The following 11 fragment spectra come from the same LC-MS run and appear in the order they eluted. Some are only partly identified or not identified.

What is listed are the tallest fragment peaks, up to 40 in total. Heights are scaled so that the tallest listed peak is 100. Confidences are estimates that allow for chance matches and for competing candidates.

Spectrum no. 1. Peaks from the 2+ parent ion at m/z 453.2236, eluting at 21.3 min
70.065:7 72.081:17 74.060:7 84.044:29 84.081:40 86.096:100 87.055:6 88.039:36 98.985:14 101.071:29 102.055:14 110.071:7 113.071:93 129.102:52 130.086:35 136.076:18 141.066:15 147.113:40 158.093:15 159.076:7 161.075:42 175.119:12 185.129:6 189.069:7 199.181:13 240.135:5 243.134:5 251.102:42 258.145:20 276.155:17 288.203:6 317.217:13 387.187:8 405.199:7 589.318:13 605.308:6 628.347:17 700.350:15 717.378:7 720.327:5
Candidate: GMQALEEK, 90%
Mods: none; Share of listed intensity explained: 56%; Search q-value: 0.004
Fragment assignments: y1 at 147.113; y2 at 276.155; y3 at 405.199; y5 at 589.318; y6 at 717.378; b2 at 189.069; y1-H2O at 129.102; y1-NH3 at 130.086; y2-H2O at 258.145; y3-H2O at 387.187; y6-NH3 at 700.350; a2 at 161.075; immonium E-H2O at 84.044; immonium K-NH3 at 84.081; immonium L/I at 86.096; immonium Q at 101.071; immonium E at 102.055

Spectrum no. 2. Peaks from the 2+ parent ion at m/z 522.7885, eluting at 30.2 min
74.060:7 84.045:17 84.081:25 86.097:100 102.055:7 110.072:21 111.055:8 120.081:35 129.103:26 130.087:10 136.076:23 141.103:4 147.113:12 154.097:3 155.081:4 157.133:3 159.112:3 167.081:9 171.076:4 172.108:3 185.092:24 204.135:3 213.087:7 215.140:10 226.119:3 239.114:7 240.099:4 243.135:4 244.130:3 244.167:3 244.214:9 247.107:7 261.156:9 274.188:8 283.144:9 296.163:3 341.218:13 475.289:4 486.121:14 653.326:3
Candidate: unidentified

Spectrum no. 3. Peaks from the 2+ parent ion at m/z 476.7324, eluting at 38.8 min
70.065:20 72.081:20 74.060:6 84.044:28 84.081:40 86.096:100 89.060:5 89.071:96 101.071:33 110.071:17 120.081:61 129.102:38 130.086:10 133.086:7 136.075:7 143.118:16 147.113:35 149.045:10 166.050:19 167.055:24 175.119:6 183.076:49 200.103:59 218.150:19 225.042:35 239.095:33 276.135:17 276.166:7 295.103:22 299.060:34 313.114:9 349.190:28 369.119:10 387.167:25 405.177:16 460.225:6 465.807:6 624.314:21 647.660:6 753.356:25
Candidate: AQEFQMAK, 90%
Mods: none; Share of listed intensity explained: 48%; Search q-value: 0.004; Organism: Helicobacter pylori
Fragment assignments: y1 at 147.113; y2 at 218.150; y3 at 349.190; y5 at 624.314; y6 at 753.356; b2 at 200.103; y1-H2O at 129.102; y1-NH3 at 130.086; y4-NH3 at 460.225; b2-NH3 at 183.076; QEF-H2O internal at 387.167; QEF internal at 405.177; immonium E-H2O at 84.044; immonium K-NH3 at 84.081; immonium Q at 101.071; immonium F at 120.081

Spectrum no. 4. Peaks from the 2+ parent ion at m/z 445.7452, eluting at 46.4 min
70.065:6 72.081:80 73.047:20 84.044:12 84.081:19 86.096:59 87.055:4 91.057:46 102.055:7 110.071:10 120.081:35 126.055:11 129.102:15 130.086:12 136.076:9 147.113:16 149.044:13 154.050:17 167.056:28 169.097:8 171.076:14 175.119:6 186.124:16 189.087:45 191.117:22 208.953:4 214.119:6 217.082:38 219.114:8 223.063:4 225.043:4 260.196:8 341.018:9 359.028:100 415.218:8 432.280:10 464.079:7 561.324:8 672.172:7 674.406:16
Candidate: SELETAIK, 50%; else SELEATIK, 35%
Fragment assignments (best match): y1 at 147.113; y2 at 260.196; y4 at 432.280; y5 at 561.324; y6 at 674.406; b2 at 217.082; y1-H2O at 129.102; y1-NH3 at 130.086; a2 at 189.087; LETA internal at 415.218; immonium E-H2O at 84.044; immonium K-NH3 at 84.081; immonium L/I at 86.096; immonium E at 102.055

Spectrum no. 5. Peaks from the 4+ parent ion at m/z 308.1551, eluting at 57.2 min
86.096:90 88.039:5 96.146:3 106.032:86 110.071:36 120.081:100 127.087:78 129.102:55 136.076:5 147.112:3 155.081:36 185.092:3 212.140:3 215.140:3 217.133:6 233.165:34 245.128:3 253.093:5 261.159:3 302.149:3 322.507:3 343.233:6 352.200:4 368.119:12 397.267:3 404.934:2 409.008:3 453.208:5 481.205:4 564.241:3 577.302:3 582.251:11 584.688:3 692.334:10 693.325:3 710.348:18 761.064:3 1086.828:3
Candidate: not identified

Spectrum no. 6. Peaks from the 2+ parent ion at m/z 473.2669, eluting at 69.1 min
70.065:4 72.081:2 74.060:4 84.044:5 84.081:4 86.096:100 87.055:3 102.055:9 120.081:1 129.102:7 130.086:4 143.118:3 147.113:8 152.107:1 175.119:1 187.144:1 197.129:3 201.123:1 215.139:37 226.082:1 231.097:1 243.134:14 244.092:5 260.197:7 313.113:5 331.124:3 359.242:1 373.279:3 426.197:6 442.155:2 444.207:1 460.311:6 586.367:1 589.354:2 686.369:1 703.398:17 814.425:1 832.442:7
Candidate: LENESLLK, 99%
Mods: none; Share of listed intensity explained: 89%; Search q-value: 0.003; Organism: Helicobacter pylori
Fragment assignments: y1 at 147.113; y2 at 260.197; y3 at 373.279; y4 at 460.311; y5 at 589.354; y6 at 703.398; y7 at 832.442; b2 at 243.134; y1-H2O at 129.102; y1-NH3 at 130.086; y6-NH3 at 686.369; y7-H2O at 814.425; a2 at 215.139; SL internal at 201.123; EN-H2O internal at 226.082; EN internal at 244.092; NES-H2O internal at 313.113; NES internal at 331.124; NESL internal at 444.207; immonium E-H2O at 84.044; immonium K-NH3 at 84.081; immonium L/I at 86.096; immonium N at 87.055; immonium E at 102.055

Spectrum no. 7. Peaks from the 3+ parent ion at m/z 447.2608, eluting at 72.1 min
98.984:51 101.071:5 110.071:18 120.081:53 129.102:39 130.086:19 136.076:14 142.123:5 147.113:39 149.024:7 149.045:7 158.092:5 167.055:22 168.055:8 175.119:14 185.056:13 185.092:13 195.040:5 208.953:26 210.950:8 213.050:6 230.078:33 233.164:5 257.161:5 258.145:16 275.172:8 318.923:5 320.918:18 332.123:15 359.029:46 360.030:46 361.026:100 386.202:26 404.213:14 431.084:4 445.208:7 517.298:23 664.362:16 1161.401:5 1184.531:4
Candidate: unassigned

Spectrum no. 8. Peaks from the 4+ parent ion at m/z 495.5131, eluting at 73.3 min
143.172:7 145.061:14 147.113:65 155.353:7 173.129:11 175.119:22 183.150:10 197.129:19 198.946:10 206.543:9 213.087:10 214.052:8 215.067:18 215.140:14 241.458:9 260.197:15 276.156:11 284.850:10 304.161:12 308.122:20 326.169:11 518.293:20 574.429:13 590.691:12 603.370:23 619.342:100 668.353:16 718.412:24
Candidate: no peptide assigned

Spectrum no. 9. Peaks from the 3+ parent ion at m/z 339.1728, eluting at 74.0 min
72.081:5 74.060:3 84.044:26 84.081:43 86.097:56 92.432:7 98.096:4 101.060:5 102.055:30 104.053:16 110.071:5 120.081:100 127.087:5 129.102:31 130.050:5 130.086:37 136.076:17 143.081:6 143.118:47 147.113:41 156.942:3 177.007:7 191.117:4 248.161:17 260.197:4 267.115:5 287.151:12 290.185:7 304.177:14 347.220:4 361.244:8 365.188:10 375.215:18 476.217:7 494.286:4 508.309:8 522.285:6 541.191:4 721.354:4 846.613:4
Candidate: FRAFESMK, 80%
Fragment assignments: y1 at 147.113; y1++ at 74.060; y3 at 365.188; b2 at 304.177; b3 at 375.215; b4 at 522.285; y1-H2O at 129.102; y1-NH3 at 130.086; y4-H2O at 476.217; b2-NH3 at 287.151; a3 at 347.220; a4 at 494.286; immonium E-H2O at 84.044; immonium K-NH3 at 84.081; immonium E at 102.055; immonium M at 104.053; immonium F at 120.081

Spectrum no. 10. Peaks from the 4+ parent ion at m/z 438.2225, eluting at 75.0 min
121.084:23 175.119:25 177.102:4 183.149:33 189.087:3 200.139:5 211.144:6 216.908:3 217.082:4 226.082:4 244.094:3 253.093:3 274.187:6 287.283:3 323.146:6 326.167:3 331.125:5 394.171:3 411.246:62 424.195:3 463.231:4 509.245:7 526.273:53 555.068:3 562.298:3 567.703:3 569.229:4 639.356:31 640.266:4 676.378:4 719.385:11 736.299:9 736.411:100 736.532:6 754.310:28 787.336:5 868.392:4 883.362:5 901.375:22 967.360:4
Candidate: FGQHTSENIPIDHVR, 70%; else FGQHTSENIPLDHVR, 25%
Fragment assignments (best match): y1 at 175.119; y2 at 274.187; y3 at 411.246; y4 at 526.273; y5 at 639.356; y6 at 736.411; b7 at 787.336; b7++ at 394.171; b8 at 901.375; y4-NH3 at 509.245; y6-NH3 at 719.385; b8-H2O at 883.362; a2 at 177.102; IP-CO internal at 183.149; TS internal at 189.087; IP internal at 211.144; SE internal at 217.082; EN-H2O internal at 226.082; EN internal at 244.094; DH internal at 253.093; GQH internal at 323.146; SEN internal at 331.125; GQHT internal at 424.195; PIDH internal at 463.231; PIDHV internal at 562.298

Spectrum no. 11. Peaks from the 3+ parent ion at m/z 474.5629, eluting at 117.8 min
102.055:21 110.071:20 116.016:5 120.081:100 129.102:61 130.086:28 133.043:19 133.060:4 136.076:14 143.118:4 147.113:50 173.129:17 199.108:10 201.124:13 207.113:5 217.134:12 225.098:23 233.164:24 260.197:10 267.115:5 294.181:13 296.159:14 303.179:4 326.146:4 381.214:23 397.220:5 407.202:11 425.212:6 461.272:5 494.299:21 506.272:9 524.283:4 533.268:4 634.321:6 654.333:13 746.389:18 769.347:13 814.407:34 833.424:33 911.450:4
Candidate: VSHTVEDC(+57.02)LSFK, 99%
Mods: carbamidomethylation on C8; Share of listed intensity explained: 69%; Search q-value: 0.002; Organism: Bos taurus
Fragment assignments: y1 at 147.113; y2 at 294.181; y3 at 381.214; y4 at 494.299; y5 at 654.333; y6 at 769.347; b4 at 425.212; b5 at 524.283; y1-H2O at 129.102; y1-NH3 at 130.086; b4-H2O at 407.202; b5-H2O at 506.272; a4 at 397.220; TV-CO internal at 173.129; TV internal at 201.124; SH internal at 225.098; SHT internal at 326.146; immonium E at 102.055; immonium H at 110.071; immonium F at 120.081; immonium C(cam) at 133.043

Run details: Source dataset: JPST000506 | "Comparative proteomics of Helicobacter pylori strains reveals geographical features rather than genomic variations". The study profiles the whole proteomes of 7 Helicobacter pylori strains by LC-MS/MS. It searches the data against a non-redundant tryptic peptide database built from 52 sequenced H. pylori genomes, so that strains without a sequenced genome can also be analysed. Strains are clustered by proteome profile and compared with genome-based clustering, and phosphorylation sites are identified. The sample was digested using trypsin.